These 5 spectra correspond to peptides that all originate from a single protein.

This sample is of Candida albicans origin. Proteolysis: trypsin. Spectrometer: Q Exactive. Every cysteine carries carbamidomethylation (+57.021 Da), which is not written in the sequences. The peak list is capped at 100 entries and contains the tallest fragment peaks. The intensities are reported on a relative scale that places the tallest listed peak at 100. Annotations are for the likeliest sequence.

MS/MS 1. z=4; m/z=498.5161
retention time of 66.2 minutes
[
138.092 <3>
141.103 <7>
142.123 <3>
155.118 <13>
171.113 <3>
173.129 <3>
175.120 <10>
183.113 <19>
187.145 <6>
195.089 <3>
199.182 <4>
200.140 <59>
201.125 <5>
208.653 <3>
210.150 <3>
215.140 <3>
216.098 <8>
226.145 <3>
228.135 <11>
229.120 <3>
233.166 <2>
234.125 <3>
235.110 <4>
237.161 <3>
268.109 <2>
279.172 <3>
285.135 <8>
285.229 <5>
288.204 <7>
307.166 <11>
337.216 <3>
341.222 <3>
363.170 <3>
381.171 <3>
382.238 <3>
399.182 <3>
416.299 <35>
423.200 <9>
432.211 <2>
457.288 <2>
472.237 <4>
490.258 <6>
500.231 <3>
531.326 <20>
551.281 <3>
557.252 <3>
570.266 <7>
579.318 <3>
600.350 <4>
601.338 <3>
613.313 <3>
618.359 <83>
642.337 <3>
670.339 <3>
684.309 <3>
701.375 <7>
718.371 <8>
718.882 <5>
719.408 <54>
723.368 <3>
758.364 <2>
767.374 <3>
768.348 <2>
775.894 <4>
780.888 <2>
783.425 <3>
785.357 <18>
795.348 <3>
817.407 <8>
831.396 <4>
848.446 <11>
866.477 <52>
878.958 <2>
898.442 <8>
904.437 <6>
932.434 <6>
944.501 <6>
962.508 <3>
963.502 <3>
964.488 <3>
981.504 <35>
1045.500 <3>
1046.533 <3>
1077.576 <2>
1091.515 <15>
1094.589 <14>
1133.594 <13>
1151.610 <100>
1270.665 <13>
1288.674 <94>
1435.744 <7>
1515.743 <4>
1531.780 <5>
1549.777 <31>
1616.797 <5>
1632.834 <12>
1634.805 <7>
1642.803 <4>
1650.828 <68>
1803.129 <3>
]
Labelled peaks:
int. GL	171.113
y1+	175.120
int. LT-CO	187.145
int. HG	195.089
a2+	200.140
int. LD-CO	201.125
y3++	208.653
int. LT	215.140
int. TN	216.098
b2+	228.135
int. LD	229.120
int. FH	285.135
y2+	288.204
b3+	341.222
int. TNF	363.170
int. NFH	399.182
y3+	416.299
int. HGLD	423.200
int. TSDK	432.211
int. TNFH	500.231
y4+	531.326
y5-H2O+	600.350
y5-NH3+	601.338
y5+	618.359
y12++	718.371
y6+	719.408
y14-NH3++	817.407
y7+	866.477
y8-H2O+	963.502
y8+	981.504
y9+	1094.589
y10-H2O+	1133.594
y10+	1151.610
y11-H2O+	1270.665
y11+	1288.674
y12+	1435.744
y13-H2O+	1531.780
y13+	1549.777
y14+	1650.828
Proposed sequence: NLLTNFHGLDFTSDKLR
Reliability: 99%

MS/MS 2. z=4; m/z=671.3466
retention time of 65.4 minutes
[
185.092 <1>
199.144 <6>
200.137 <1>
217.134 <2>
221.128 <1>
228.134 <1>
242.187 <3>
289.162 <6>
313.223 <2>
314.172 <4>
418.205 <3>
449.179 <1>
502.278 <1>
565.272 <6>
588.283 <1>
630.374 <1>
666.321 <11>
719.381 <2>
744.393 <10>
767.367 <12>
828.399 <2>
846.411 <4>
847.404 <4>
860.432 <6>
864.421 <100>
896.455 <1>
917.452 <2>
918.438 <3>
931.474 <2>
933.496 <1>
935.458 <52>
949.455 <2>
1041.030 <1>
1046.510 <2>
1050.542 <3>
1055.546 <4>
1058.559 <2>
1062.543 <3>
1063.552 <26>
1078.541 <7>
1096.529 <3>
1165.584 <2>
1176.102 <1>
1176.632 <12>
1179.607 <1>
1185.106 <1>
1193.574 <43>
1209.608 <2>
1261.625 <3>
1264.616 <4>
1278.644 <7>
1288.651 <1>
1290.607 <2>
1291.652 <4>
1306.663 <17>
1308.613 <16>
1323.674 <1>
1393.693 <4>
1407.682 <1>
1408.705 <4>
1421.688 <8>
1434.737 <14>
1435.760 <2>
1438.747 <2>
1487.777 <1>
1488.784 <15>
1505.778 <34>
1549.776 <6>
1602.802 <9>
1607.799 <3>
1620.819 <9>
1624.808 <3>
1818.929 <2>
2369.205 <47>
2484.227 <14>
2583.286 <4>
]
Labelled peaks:
b2+	199.144
int. KA	200.137
int. IK	242.187
y2+	289.162
int. IKA	313.223
b3+	314.172
y3+	418.205
int. DWF	449.179
int. PFTR	502.278
y4+	565.272
int. PFTRK	630.374
y5+	666.321
y6+	767.367
y7-H2O+	846.411
y7+	864.421
y8-H2O+	917.452
y8-NH3+	918.438
y8+	935.458
b18-H2O++	1050.542
b9+	1058.559
y9+	1063.552
y19-H2O++	1176.102
y10+	1176.632
y19++	1185.106
y11+	1291.652
b13-NH3+	1602.802
y13+	1624.808
y19+	2369.205
y20+	2484.227
y21+	2583.286
Proposed sequence: VVDPFTRKDWFDIKAPTTFENR
Reliability: 99%

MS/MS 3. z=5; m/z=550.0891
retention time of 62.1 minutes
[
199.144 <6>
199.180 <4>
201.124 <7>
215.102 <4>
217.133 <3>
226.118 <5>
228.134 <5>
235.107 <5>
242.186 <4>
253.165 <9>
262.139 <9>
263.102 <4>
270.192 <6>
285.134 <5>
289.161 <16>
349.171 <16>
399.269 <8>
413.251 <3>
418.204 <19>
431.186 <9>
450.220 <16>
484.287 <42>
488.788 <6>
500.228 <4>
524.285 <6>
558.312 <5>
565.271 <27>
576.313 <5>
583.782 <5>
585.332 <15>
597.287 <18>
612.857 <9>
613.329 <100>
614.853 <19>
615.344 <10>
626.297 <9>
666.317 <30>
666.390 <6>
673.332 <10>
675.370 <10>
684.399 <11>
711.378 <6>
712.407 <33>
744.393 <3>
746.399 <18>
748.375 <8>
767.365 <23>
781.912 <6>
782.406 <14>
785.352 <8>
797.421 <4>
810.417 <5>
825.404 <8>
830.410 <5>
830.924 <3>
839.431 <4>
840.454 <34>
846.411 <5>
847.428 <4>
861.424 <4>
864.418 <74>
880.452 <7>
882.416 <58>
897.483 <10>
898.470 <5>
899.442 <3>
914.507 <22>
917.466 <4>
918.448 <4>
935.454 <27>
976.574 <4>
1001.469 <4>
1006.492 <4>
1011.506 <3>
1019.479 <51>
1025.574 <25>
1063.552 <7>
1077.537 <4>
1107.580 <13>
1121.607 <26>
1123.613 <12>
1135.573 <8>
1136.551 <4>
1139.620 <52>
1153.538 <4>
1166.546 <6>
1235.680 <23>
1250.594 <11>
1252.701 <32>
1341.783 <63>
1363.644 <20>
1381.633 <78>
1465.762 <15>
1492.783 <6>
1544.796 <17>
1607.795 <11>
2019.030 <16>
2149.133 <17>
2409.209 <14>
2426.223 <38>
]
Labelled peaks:
int. VD	215.102
int. VQ	228.134
int. DF-CO	235.107
b2-NH3+	253.165
y2+	262.139
int. DF	263.102
b2+	270.192
int. FH	285.134
y3+	349.171
int. VQGK	413.251
y4+	450.220
b4+	484.287
int. TNFH	500.228
y10++	583.782
a5+	585.332
y5+	597.287
b5+	613.329
a6+	684.399
b6+	712.407
y7+	825.404
b7+	840.454
y15++	861.424
y8-H2O+	864.418
b8-NH3+	880.452
y8+	882.416
b8+	897.483
y9-H2O+	1001.469
y9+	1019.479
b9+	1025.574
b10-H2O+	1121.607
b10+	1139.620
y10+	1166.546
b11-NH3+	1235.680
b11+	1252.701
y12-H2O+	1363.644
y12+	1381.633
y14+	1607.795
Proposed sequence: LRVDEVQGKNLLTNFHGLDFTSDK
Reliability: 99%

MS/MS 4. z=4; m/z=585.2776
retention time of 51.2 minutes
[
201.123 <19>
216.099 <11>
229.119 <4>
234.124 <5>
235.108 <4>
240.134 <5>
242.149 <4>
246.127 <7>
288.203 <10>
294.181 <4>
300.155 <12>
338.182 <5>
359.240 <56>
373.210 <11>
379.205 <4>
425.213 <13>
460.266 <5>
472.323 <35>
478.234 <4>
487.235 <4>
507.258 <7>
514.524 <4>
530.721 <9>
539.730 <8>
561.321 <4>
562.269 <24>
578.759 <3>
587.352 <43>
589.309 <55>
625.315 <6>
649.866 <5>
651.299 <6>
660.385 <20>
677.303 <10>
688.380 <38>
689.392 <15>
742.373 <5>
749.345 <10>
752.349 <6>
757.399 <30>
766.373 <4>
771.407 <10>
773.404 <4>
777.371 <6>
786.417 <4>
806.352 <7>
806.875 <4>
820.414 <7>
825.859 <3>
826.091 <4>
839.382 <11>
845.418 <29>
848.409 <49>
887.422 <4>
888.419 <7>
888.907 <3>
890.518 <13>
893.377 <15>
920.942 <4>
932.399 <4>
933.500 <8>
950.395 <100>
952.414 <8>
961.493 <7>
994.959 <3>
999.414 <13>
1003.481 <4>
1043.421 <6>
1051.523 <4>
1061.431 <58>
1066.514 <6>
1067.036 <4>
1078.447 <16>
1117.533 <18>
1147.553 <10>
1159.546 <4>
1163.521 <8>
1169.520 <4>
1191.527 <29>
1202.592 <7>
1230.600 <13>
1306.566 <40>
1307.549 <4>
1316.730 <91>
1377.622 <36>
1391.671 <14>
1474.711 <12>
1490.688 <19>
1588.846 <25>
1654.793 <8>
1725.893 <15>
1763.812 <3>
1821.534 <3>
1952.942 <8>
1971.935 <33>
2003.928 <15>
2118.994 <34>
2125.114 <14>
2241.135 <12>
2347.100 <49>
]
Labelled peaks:
int. LAD	300.155
y2+	338.182
y3+	425.213
b4+	460.266
y9-H2O++	530.721
y9++	539.730
y4+	562.269
b5+	589.309
a6+	660.385
y5+	677.303
b6+	688.380
y6+	806.352
a7+	820.414
y14++	825.859
b7+	848.409
b16++	888.907
y7+	893.377
a8+	933.500
y8+	950.395
b8+	961.493
y9-NH3+	1061.431
y9+	1078.447
b10+	1147.553
y10+	1191.527
y11+	1306.566
y13+	1490.688
Proposed sequence: GRVFEVCLADLQGSEDHSYR
Reliability: 99%

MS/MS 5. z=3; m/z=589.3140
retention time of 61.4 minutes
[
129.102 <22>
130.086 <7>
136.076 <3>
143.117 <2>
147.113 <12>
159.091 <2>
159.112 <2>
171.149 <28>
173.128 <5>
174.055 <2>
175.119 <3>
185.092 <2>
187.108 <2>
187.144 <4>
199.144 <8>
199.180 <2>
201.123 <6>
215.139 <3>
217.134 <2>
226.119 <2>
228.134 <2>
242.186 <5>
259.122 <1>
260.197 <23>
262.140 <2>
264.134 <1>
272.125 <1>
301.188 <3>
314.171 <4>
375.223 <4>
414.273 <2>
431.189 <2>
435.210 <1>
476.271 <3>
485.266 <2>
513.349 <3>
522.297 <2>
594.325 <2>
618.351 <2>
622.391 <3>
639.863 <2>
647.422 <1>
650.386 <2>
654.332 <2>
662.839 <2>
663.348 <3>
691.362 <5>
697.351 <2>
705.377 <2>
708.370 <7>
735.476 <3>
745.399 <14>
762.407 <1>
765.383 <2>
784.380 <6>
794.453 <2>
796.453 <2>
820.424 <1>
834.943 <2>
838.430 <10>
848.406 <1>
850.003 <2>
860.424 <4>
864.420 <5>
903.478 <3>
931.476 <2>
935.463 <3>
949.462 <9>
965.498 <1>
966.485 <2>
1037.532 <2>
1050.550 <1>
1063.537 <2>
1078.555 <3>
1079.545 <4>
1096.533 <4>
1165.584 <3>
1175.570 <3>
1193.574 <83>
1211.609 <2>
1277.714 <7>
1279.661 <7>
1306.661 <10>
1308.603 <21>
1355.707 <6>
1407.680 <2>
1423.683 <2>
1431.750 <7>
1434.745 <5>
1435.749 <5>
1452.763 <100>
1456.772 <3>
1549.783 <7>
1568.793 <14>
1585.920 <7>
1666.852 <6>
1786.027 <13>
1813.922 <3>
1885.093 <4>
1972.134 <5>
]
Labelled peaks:
y1-H2O+	129.102
y1-NH3+	130.086
y1+	147.113
immonium W	159.091
a2+	171.149
b2+	199.144
y2-H2O+	242.186
y2+	260.197
b3+	314.171
y3+	375.223
y4+	522.297
y5+	708.370
int. PFTRKD	745.399
y10+	1355.707
y11-H2O+	1434.745
y11-NH3+	1435.749
y11+	1452.763
y12-H2O+	1549.783
y13+	1666.852
Proposed sequence: VVDPFTRKDWFDIK
Reliability: 99%

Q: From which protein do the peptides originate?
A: Small ribosomal subunit protein eS1 (RPS1, P40910).

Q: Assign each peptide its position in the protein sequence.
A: VVDPFTRKDWFDIK (20-33), VVDPFTRKDWFDIKAPTTFENR (20-41), GRVFEVCLADLQGSEDHSYR (63-82), LRVDEVQGKNLLTNFHGLDFTSDK (86-109), NLLTNFHGLDFTSDKLR (95-111).

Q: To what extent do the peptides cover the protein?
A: A total of 68 of 256 residues (27%).